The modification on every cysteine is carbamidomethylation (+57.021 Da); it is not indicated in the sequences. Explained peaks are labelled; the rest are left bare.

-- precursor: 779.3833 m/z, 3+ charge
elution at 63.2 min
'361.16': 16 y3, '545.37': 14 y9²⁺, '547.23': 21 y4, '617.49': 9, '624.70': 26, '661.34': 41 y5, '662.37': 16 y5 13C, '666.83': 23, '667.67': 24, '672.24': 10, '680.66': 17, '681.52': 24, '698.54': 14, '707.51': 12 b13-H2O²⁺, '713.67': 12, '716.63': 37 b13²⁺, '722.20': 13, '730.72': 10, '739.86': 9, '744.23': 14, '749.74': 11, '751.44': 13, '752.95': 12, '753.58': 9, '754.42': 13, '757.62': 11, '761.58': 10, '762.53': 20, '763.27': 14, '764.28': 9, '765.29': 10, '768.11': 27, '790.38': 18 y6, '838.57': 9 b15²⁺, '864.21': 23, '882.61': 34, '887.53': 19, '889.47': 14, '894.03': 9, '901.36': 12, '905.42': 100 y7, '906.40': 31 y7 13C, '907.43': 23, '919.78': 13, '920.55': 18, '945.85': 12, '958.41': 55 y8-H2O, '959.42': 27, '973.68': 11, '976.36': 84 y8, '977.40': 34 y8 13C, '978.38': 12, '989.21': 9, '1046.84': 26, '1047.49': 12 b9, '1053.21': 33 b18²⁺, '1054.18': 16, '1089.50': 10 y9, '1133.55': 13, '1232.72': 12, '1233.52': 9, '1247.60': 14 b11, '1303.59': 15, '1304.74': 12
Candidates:
#1 VKPEELSTYEALADENWEGR (prob. 90%)
PTMs: none | Chemical formula: C102H154N26O37 | Calculated mass: 2335.0968 Da | Precursor error: +13.4 ppm | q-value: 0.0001 | Precursor neutral mass: 2335.128 Da

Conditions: The sample: organism: Azotobacter chroococcum; strain: NCIMB 8003; material: cells. Proteolysis: trypsin. The measurements used Orbitrap Fusion as the mass spectrometer and CID for fragmentation. Fragment tolerance: 0.5 m/z.